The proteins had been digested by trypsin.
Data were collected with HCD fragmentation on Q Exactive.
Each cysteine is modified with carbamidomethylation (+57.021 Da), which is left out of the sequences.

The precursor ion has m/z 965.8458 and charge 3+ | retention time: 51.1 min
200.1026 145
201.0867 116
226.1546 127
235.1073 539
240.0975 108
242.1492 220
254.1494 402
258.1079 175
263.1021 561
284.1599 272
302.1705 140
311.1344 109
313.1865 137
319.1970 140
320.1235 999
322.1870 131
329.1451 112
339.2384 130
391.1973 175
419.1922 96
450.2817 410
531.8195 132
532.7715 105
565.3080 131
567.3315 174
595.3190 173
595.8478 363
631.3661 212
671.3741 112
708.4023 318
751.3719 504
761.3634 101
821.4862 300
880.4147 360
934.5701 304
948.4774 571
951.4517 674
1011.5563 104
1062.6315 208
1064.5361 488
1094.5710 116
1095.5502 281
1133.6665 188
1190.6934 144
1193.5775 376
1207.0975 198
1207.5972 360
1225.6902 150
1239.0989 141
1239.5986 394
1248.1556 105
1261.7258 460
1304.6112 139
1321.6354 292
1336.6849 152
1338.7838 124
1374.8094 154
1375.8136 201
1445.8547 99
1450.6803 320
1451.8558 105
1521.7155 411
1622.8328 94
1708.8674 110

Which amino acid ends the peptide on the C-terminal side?
Arginine, written R.

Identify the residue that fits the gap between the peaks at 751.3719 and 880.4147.
gap=129.0428; residue=glutamate (E); residue mass=129.0426

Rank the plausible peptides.
STLVGHLLLQAGAIAEQQ[Deamidated]LAEGEDKFR (0.98)

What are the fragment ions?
{"951.45": "y(8)", "751.37": "y(6)", "1064.54": "y(9)", "1261.73": "b(13)", "1521.72": "y(13)", "450.28": "y(3)", "1193.58": "y(10)", "595.85": "b(12) 2+", "880.41": "y(7)", "1450.68": "y(12)", "708.40": "b(7)", "934.57": "b(9)", "821.49": "b(8)", "1321.64": "y(11)", "284.16": "b(3)-H2O", "242.15": "int(LQ)", "631.37": "b(13) 2+", "1062.63": "b(10)", "1375.81": "b(14) 13C", "1133.67": "b(11)", "258.11": "int(EQ)", "391.20": "int(DKF)", "567.33": "b(11) 2+", "595.32": "b(6)", "1374.81": "b(14)", "200.10": "int(QA)", "1190.69": "b(12)", "302.17": "b(3)", "1304.61": "y(11)-NH3", "313.19": "int(LQA)", "531.82": "b(10) 2+", "322.19": "y(2)", "565.31": "y(4)", "1094.57": "y(20) 2+", "201.09": "int(AE)", "329.15": "int(AEQ)", "311.13": "int(AEQ-H2O)", "240.10": "int(EQ-H2O)", "1248.16": "y(23) 2+", "532.77": "y(9) 2+", "761.36": "y(13) 2+", "1445.85": "b(15)"}

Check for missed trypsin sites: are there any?
1; cleavage was missed after K25.

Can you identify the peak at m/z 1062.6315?
The peak at m/z 1062.6315 is assigned to b(10), which represents the first 10 residues (STLVGHLLLQ), charge 1+.

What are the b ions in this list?
b3, b6, b7, b8, b9, b10, b11, b12, b13, b14 and b15.

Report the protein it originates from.
Elongation factor 1-alpha (tuf, O27132, Methanothermobacter thermautotrophicus), residues 21 to 47.